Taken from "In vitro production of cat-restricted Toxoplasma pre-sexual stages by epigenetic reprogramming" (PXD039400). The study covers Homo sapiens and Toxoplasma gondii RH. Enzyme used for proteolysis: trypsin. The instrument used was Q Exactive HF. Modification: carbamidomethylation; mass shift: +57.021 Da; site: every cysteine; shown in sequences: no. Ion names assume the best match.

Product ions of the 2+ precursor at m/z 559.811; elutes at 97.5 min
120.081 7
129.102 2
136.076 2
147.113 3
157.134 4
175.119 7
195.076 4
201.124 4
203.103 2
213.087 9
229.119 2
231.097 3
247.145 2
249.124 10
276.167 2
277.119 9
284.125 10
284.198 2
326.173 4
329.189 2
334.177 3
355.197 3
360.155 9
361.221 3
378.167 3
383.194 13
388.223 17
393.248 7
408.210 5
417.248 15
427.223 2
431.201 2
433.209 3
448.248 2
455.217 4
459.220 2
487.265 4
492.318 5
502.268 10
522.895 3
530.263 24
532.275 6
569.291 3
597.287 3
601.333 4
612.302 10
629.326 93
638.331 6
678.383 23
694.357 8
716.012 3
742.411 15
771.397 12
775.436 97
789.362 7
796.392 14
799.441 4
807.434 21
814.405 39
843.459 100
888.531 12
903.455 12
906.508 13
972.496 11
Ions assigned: {"y7": 775.44, "int(PGEVFV)": 629.33, "int(PGEVF)": 530.26, "y6": 678.38, "y7^2": 388.22, "int(PGEV)": 383.19, "y8": 888.53, "b9": 972.50, "int(PGE)": 284.13, "b2-H2O": 213.09, "immonium F": 120.08, "y3": 393.25, "y4": 492.32, "b3-H2O": 326.17, "y1": 147.11, "b2": 231.10, "int(GEVF)": 433.21, "y1-H2O": 129.10, "a2": 203.10}
Proposed peptides:
1) ETLPGEVFVK (prob. 99%)
Modifications: none; Elemental formula: C52H83N11O16; Calculated mass: 1117.6019 Da; Intensity explained: 46%; Precursor neutral mass: 1117.607 Da